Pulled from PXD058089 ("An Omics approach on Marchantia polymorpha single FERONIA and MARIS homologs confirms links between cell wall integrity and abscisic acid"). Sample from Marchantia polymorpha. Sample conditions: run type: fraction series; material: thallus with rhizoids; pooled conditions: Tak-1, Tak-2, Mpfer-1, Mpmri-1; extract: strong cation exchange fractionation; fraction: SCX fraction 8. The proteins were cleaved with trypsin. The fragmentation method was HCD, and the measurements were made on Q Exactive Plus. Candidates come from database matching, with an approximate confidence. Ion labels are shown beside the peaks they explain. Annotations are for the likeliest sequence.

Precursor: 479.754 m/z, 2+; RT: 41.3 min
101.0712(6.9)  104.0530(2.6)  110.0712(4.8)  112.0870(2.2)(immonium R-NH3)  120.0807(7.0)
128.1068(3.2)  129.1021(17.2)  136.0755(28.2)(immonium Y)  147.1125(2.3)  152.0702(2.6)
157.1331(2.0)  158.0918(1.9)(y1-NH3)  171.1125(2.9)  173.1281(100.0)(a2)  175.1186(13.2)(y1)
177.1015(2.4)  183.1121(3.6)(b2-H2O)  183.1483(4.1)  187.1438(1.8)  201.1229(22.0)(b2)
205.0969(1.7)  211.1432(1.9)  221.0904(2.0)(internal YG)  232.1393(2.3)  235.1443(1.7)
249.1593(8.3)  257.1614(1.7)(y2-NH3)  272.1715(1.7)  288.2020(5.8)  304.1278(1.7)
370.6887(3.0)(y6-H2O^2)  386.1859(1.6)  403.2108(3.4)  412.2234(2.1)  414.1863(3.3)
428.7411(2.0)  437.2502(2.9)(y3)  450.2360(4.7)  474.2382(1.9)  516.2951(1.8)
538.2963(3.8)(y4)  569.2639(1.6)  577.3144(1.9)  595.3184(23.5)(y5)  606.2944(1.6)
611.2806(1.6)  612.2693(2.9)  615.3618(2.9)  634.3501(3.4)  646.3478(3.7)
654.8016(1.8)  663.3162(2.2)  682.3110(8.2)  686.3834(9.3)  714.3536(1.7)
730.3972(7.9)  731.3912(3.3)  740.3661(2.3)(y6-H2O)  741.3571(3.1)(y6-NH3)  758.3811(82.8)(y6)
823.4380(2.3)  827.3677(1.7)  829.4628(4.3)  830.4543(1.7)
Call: TVYGTYVR
Certainty: 0.99
Competing matches: -
PTMs: none
Formula: C44H67N11O13
Bond coverage: 5 of 7
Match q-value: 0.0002
Probable second peptide in the scan: KVDVIPMR [z=2] - 403.2108 y3, 516.2951 y4, 615.3618 y5, 829.4628 y7